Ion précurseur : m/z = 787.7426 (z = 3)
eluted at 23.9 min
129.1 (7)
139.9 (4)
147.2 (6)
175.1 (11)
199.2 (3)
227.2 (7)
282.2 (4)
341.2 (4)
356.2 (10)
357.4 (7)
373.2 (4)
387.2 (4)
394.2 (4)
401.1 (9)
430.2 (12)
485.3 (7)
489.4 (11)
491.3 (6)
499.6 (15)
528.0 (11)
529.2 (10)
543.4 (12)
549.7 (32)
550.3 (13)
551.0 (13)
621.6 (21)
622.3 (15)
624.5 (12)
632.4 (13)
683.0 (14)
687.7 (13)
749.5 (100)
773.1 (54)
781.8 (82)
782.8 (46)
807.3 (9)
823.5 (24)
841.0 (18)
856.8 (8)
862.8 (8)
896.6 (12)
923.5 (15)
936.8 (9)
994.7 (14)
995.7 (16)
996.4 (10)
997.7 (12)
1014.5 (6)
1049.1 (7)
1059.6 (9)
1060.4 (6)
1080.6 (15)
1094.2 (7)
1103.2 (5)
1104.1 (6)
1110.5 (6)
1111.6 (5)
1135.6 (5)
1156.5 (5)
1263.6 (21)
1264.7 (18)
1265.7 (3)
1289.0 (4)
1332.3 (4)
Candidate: RRSNISSPVTPTAASSSSTTPTR, 90%
PTMs: none
Identified fragments:
129.1 → a1
175.1 → y1
373.2 → y3
499.6 → b9^2+
549.7 → b10^2+
632.4 → y13^2+
683.0 → y14^2+
749.5 → y7
781.8 → p-18^3+
807.3 → b16^2+
923.5 → y9
994.7 → y10
997.7 → b9
1080.6 → b10-18
1103.2 → y22^2+
1263.6 → y13
1264.7 → y13 13C

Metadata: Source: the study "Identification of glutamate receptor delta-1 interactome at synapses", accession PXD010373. The sample originates from Mus musculus. Digestion: trypsin. Setup: Orbitrap Fusion Lumos, HCD. Low-resolution MS/MS; allow 0.5 m/z on fragment masses.